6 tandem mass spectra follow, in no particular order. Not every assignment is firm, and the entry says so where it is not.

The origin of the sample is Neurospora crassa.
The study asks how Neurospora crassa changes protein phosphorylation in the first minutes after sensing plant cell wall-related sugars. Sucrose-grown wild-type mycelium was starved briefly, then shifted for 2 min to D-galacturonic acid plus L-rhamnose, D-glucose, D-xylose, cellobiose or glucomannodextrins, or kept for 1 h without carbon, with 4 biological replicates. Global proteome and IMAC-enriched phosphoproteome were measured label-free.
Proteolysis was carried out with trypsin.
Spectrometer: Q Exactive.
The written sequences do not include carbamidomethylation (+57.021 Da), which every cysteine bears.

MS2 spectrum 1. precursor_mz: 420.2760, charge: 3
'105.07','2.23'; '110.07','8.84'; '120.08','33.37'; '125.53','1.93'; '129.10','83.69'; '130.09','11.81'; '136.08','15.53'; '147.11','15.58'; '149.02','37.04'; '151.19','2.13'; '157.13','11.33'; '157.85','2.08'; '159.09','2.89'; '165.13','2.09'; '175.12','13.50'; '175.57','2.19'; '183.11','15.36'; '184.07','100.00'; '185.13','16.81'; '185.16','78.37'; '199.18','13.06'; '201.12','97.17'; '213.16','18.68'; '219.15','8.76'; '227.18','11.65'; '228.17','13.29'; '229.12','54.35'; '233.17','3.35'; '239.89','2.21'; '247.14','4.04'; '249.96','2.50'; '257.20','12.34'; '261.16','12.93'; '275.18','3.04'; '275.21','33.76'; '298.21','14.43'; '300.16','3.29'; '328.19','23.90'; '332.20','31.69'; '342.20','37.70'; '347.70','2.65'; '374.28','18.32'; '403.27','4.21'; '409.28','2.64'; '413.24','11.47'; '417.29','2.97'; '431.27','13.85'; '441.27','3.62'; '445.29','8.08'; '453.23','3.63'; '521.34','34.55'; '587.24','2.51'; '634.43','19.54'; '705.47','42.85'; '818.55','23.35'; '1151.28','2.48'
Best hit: VLDLLAIFVKK
Posterior probability: 0.99
Next best: none
Precursor mass error: +0.1 ppm
Annotation:
'105.07','2.23' unassigned; '110.07','8.84' unassigned; '120.08','33.37' immonium F; '125.53','1.93' unassigned; '129.10','83.69' y1-18; '130.09','11.81' y1-17; '136.08','15.53' unassigned; '147.11','15.58' y1; '149.02','37.04' unassigned; '151.19','2.13' unassigned; '157.13','11.33' unassigned; '157.85','2.08' unassigned; '159.09','2.89' unassigned; '165.13','2.09' unassigned; '175.12','13.50' unassigned; '175.57','2.19' unassigned; '183.11','15.36' unassigned; '184.07','100.00' unassigned; '185.13','16.81' unassigned; '185.16','78.37' a2; '199.18','13.06' unassigned; '201.12','97.17' unassigned; '213.16','18.68' b2; '219.15','8.76' unassigned; '227.18','11.65' unassigned; '228.17','13.29' unassigned; '229.12','54.35' unassigned; '233.17','3.35' unassigned; '239.89','2.21' unassigned; '247.14','4.04' unassigned; '249.96','2.50' unassigned; '257.20','12.34' y2-18; '261.16','12.93' unassigned; '275.18','3.04' unassigned; '275.21','33.76' y2; '298.21','14.43' int. LLA; '300.16','3.29' unassigned; '328.19','23.90' b3; '332.20','31.69' int. AIF; '342.20','37.70' int. LDL; '347.70','2.65' unassigned; '374.28','18.32' y3; '403.27','4.21' unassigned; '409.28','2.64' unassigned; '413.24','11.47' int. DLLA; '417.29','2.97' unassigned; '431.27','13.85' int. AIFV; '441.27','3.62' b4; '445.29','8.08' int. LAIF; '453.23','3.63' unassigned; '521.34','34.55' y4; '587.24','2.51' unassigned; '634.43','19.54' y5; '705.47','42.85' y6; '818.55','23.35' y7; '1151.28','2.48' unassigned

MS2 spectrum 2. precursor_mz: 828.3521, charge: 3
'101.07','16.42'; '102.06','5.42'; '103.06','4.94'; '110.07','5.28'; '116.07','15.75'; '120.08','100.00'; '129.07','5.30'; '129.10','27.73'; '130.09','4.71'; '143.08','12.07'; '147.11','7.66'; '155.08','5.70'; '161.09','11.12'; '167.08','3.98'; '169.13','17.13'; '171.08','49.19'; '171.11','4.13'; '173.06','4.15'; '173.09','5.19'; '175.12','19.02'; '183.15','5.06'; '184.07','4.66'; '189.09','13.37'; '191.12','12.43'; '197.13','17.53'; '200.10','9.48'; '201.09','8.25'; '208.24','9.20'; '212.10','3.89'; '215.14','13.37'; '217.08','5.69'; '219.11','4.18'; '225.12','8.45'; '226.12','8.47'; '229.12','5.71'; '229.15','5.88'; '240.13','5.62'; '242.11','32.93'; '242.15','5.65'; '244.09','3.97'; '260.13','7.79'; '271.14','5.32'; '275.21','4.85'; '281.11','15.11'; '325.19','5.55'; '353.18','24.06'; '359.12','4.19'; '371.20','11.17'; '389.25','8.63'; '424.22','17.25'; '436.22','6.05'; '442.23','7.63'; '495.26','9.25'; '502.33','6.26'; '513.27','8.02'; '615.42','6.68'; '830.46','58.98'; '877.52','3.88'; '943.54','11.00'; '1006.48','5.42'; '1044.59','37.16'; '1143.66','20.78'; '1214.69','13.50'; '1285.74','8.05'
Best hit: STAFTDGADDLS(ph)DDDFDLLNKK
Posterior probability: 0.70
Next best: STAFT(ph)DGADDLSDDDFDLLNKK [0.20]
Too few site-determining ions to place the modification firmly.
Annotation, assuming the first:
'101.07','16.42' unassigned; '102.06','5.42' unassigned; '103.06','4.94' unassigned; '110.07','5.28' unassigned; '116.07','15.75' unassigned; '120.08','100.00' immonium F; '129.07','5.30' unassigned; '129.10','27.73' y1-18; '130.09','4.71' y1-17; '143.08','12.07' unassigned; '147.11','7.66' y1; '155.08','5.70' unassigned; '161.09','11.12' a2; '167.08','3.98' unassigned; '169.13','17.13' unassigned; '171.08','49.19' b2-18; '171.11','4.13' unassigned; '173.06','4.15' unassigned; '173.09','5.19' unassigned; '175.12','19.02' unassigned; '183.15','5.06' unassigned; '184.07','4.66' unassigned; '189.09','13.37' b2; '191.12','12.43' unassigned; '197.13','17.53' unassigned; '200.10','9.48' unassigned; '201.09','8.25' unassigned; '208.24','9.20' unassigned; '212.10','3.89' unassigned; '215.14','13.37' unassigned; '217.08','5.69' unassigned; '219.11','4.18' unassigned; '225.12','8.45' unassigned; '226.12','8.47' unassigned; '229.12','5.71' unassigned; '229.15','5.88' unassigned; '240.13','5.62' unassigned; '242.11','32.93' b3-18; '242.15','5.65' unassigned; '244.09','3.97' int. DGA; '260.13','7.79' b3; '271.14','5.32' unassigned; '275.21','4.85' y2; '281.11','15.11' unassigned; '325.19','5.55' unassigned; '353.18','24.06' unassigned; '359.12','4.19' int. DGAD; '371.20','11.17' unassigned; '389.25','8.63' y3; '424.22','17.25' unassigned; '436.22','6.05' unassigned; '442.23','7.63' unassigned; '495.26','9.25' unassigned; '502.33','6.26' y4; '513.27','8.02' unassigned; '615.42','6.68' y5; '830.46','58.98' unassigned; '877.52','3.88' y7; '943.54','11.00' unassigned; '1006.48','5.42' unassigned; '1044.59','37.16' unassigned; '1143.66','20.78' unassigned; '1214.69','13.50' unassigned; '1285.74','8.05' unassigned

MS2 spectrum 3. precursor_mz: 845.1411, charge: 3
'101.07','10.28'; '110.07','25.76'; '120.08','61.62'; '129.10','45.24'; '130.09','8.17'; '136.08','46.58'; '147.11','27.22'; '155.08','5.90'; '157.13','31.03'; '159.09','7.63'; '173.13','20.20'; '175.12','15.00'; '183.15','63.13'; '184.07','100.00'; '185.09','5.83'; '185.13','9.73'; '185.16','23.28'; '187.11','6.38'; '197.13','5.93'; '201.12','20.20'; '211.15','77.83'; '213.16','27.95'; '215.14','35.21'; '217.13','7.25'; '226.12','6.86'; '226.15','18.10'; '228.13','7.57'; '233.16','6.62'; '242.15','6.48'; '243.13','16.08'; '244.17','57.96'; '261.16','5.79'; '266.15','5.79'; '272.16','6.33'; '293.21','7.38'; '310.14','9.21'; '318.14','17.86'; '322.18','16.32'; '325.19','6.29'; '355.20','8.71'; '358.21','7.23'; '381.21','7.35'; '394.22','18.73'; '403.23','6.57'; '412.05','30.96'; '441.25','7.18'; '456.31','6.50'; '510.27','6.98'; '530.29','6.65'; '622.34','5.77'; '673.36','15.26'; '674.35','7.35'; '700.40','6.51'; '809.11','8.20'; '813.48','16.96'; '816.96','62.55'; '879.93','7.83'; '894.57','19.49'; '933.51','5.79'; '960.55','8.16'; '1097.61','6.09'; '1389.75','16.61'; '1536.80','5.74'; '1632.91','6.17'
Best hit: ELPLFSTLPPDILHFLGLSAQPK
Posterior probability: 0.90
Next best: none
Precursor mass error: +0.9 ppm
Annotation:
'101.07','10.28' immonium Q; '110.07','25.76' immonium H; '120.08','61.62' immonium F; '129.10','45.24' y1-18; '130.09','8.17' y1-17; '136.08','46.58' unassigned; '147.11','27.22' y1; '155.08','5.90' unassigned; '157.13','31.03' unassigned; '159.09','7.63' unassigned; '173.13','20.20' unassigned; '175.12','15.00' unassigned; '183.15','63.13' unassigned; '184.07','100.00' unassigned; '185.09','5.83' unassigned; '185.13','9.73' unassigned; '185.16','23.28' unassigned; '187.11','6.38' unassigned; '197.13','5.93' unassigned; '201.12','20.20' unassigned; '211.15','77.83' unassigned; '213.16','27.95' unassigned; '215.14','35.21' a2; '217.13','7.25' unassigned; '226.12','6.86' unassigned; '226.15','18.10' y2-18; '228.13','7.57' unassigned; '233.16','6.62' unassigned; '242.15','6.48' unassigned; '243.13','16.08' b2; '244.17','57.96' y2; '261.16','5.79' unassigned; '266.15','5.79' unassigned; '272.16','6.33' unassigned; '293.21','7.38' unassigned; '310.14','9.21' int. PPD; '318.14','17.86' unassigned; '322.18','16.32' b3-18; '325.19','6.29' unassigned; '355.20','8.71' y3-17; '358.21','7.23' int. PLF; '381.21','7.35' unassigned; '394.22','18.73' unassigned; '403.23','6.57' unassigned; '412.05','30.96' unassigned; '441.25','7.18' unassigned; '456.31','6.50' unassigned; '510.27','6.98' unassigned; '530.29','6.65' y5; '622.34','5.77' unassigned; '673.36','15.26' int. PPDILH; '674.35','7.35' unassigned; '700.40','6.51' y7; '809.11','8.20' unassigned; '813.48','16.96' y8; '816.96','62.55' y15^2; '879.93','7.83' unassigned; '894.57','19.49' unassigned; '933.51','5.79' unassigned; '960.55','8.16' y9; '1097.61','6.09' y10; '1389.75','16.61' unassigned; '1536.80','5.74' unassigned; '1632.91','6.17' y15

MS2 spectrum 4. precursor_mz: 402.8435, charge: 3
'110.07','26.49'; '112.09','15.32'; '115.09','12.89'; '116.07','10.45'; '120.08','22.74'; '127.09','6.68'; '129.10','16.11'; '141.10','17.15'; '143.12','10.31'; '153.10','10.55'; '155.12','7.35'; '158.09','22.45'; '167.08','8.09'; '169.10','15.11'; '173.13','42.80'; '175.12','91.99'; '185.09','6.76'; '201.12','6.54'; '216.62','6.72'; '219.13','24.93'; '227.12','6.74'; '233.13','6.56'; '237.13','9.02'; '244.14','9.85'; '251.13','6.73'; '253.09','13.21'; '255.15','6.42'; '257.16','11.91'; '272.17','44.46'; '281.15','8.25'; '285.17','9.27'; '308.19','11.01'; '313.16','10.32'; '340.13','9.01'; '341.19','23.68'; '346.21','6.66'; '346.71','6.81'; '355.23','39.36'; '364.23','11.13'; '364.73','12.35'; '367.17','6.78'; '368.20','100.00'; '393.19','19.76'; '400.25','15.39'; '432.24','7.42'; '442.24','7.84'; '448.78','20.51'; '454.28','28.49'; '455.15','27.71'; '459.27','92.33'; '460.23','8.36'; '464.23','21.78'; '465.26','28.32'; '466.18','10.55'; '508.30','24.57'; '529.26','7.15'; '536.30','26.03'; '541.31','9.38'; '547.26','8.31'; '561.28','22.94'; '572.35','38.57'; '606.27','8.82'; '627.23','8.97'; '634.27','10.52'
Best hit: DSHDLSLS(ph)PR
Posterior probability: 0.85
Next best: DSHDLS(ph)LSPR [0.10]
Too few site-determining ions to place the modification firmly.
Precursor mass error: +0.7 ppm
Annotation, assuming the first:
'110.07','26.49' immonium H; '112.09','15.32' immonium R-17; '115.09','12.89' unassigned; '116.07','10.45' unassigned; '120.08','22.74' unassigned; '127.09','6.68' unassigned; '129.10','16.11' unassigned; '141.10','17.15' unassigned; '143.12','10.31' unassigned; '153.10','10.55' unassigned; '155.12','7.35' unassigned; '158.09','22.45' y1-17; '167.08','8.09' unassigned; '169.10','15.11' unassigned; '173.13','42.80' unassigned; '175.12','91.99' y1; '185.09','6.76' unassigned; '201.12','6.54' unassigned; '216.62','6.72' unassigned; '219.13','24.93' unassigned; '227.12','6.74' unassigned; '233.13','6.56' unassigned; '237.13','9.02' unassigned; '244.14','9.85' unassigned; '251.13','6.73' unassigned; '253.09','13.21' unassigned; '255.15','6.42' y2-17; '257.16','11.91' unassigned; '272.17','44.46' y2; '281.15','8.25' unassigned; '285.17','9.27' unassigned; '308.19','11.01' unassigned; '313.16','10.32' unassigned; '340.13','9.01' b3; '341.19','23.68' y3-98; '346.21','6.66' unassigned; '346.71','6.81' unassigned; '355.23','39.36' unassigned; '364.23','11.13' unassigned; '364.73','12.35' unassigned; '367.17','6.78' unassigned; '368.20','100.00' unassigned; '393.19','19.76' unassigned; '400.25','15.39' unassigned; '432.24','7.42' unassigned; '442.24','7.84' unassigned; '448.78','20.51' unassigned; '454.28','28.49' y4-98; '455.15','27.71' b4; '459.27','92.33' unassigned; '460.23','8.36' unassigned; '464.23','21.78' unassigned; '465.26','28.32' unassigned; '466.18','10.55' unassigned; '508.30','24.57' unassigned; '529.26','7.15' unassigned; '536.30','26.03' unassigned; '541.31','9.38' y5-98; '547.26','8.31' unassigned; '561.28','22.94' unassigned; '572.35','38.57' unassigned; '606.27','8.82' unassigned; '627.23','8.97' unassigned; '634.27','10.52' unassigned

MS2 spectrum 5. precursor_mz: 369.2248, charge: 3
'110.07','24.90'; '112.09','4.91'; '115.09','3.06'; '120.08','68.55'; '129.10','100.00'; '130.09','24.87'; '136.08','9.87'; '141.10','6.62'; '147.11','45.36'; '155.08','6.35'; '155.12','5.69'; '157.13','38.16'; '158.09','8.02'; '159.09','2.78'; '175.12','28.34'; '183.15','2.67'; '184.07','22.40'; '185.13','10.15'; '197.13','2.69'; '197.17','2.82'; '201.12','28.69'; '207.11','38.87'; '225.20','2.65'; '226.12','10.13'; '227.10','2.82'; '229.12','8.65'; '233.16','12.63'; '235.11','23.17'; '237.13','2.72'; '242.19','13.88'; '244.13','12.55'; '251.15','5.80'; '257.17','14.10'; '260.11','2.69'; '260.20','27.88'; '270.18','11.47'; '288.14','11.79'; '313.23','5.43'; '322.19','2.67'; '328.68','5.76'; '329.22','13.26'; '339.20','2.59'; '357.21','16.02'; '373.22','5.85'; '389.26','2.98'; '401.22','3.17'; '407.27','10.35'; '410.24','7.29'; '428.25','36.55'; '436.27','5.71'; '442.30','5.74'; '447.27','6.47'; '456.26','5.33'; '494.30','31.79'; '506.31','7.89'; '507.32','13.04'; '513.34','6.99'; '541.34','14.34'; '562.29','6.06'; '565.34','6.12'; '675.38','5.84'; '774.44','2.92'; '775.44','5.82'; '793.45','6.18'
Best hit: ALKDIASFIK
Posterior probability: 0.99
Next best: none
Precursor mass error: -1.6 ppm
Annotation:
'110.07','24.90' unassigned; '112.09','4.91' unassigned; '115.09','3.06' unassigned; '120.08','68.55' immonium F; '129.10','100.00' y1-18; '130.09','24.87' y1-17; '136.08','9.87' unassigned; '141.10','6.62' unassigned; '147.11','45.36' y1; '155.08','6.35' unassigned; '155.12','5.69' unassigned; '157.13','38.16' a2; '158.09','8.02' unassigned; '159.09','2.78' unassigned; '175.12','28.34' unassigned; '183.15','2.67' unassigned; '184.07','22.40' unassigned; '185.13','10.15' b2; '197.13','2.69' unassigned; '197.17','2.82' unassigned; '201.12','28.69' unassigned; '207.11','38.87' unassigned; '225.20','2.65' unassigned; '226.12','10.13' unassigned; '227.10','2.82' unassigned; '229.12','8.65' unassigned; '233.16','12.63' unassigned; '235.11','23.17' unassigned; '237.13','2.72' unassigned; '242.19','13.88' y2-18; '244.13','12.55' unassigned; '251.15','5.80' unassigned; '257.17','14.10' unassigned; '260.11','2.69' unassigned; '260.20','27.88' y2; '270.18','11.47' unassigned; '288.14','11.79' unassigned; '313.23','5.43' b3; '322.19','2.67' unassigned; '328.68','5.76' unassigned; '329.22','13.26' unassigned; '339.20','2.59' unassigned; '357.21','16.02' int. LKD; '373.22','5.85' unassigned; '389.26','2.98' y3-18; '401.22','3.17' unassigned; '407.27','10.35' y3; '410.24','7.29' b4-18; '428.25','36.55' b4; '436.27','5.71' unassigned; '442.30','5.74' unassigned; '447.27','6.47' unassigned; '456.26','5.33' unassigned; '494.30','31.79' y4; '506.31','7.89' unassigned; '507.32','13.04' unassigned; '513.34','6.99' a5; '541.34','14.34' b5; '562.29','6.06' unassigned; '565.34','6.12' y5; '675.38','5.84' unassigned; '774.44','2.92' unassigned; '775.44','5.82' y7-18; '793.45','6.18' y7

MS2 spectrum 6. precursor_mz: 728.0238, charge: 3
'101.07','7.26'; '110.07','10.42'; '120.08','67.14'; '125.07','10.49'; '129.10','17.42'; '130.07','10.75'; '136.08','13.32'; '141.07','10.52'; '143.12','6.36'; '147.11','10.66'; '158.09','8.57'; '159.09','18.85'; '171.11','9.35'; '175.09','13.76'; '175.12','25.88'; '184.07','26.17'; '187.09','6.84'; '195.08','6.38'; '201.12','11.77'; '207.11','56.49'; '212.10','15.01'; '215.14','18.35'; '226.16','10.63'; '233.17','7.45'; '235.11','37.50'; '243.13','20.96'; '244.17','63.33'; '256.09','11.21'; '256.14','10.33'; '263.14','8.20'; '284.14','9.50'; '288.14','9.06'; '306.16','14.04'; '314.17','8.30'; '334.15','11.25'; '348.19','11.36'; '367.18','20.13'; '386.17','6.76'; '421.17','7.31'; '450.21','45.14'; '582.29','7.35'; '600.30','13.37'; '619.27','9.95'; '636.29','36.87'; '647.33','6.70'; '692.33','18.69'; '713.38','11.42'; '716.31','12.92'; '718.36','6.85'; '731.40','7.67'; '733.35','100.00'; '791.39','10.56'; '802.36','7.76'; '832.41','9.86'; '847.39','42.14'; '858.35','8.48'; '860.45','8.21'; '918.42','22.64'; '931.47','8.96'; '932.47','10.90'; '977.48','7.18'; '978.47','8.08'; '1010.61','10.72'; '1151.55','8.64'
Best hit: IGTSGTTLFGTDLANPWGSMR
Posterior probability: 0.99
Next best: none
Precursor mass error: -1.3 ppm
Annotation:
'101.07','7.26' unassigned; '110.07','10.42' unassigned; '120.08','67.14' immonium F; '125.07','10.49' unassigned; '129.10','17.42' unassigned; '130.07','10.75' unassigned; '136.08','13.32' unassigned; '141.07','10.52' unassigned; '143.12','6.36' a2; '147.11','10.66' unassigned; '158.09','8.57' y1-17; '159.09','18.85' immonium W; '171.11','9.35' b2; '175.09','13.76' unassigned; '175.12','25.88' y1; '184.07','26.17' unassigned; '187.09','6.84' unassigned; '195.08','6.38' unassigned; '201.12','11.77' unassigned; '207.11','56.49' unassigned; '212.10','15.01' int. NP; '215.14','18.35' int. TL; '226.16','10.63' unassigned; '233.17','7.45' unassigned; '235.11','37.50' unassigned; '243.13','20.96' unassigned; '244.17','63.33' a3; '256.09','11.21' unassigned; '256.14','10.33' int. PW-28; '263.14','8.20' unassigned; '284.14','9.50' int. PW; '288.14','9.06' unassigned; '306.16','14.04' y2; '314.17','8.30' unassigned; '334.15','11.25' unassigned; '348.19','11.36' unassigned; '367.18','20.13' y6^2; '386.17','6.76' unassigned; '421.17','7.31' int. FGTD; '450.21','45.14' y4; '582.29','7.35' unassigned; '600.30','13.37' b7-18; '619.27','9.95' y5-17; '636.29','36.87' y5; '647.33','6.70' unassigned; '692.33','18.69' unassigned; '713.38','11.42' b8-18; '716.31','12.92' y6-17; '718.36','6.85' unassigned; '731.40','7.67' b8; '733.35','100.00' y6; '791.39','10.56' unassigned; '802.36','7.76' unassigned; '832.41','9.86' unassigned; '847.39','42.14' y7; '858.35','8.48' unassigned; '860.45','8.21' b9-18; '918.42','22.64' y8; '931.47','8.96' unassigned; '932.47','10.90' unassigned; '977.48','7.18' unassigned; '978.47','8.08' unassigned; '1010.61','10.72' unassigned; '1151.55','8.64' b12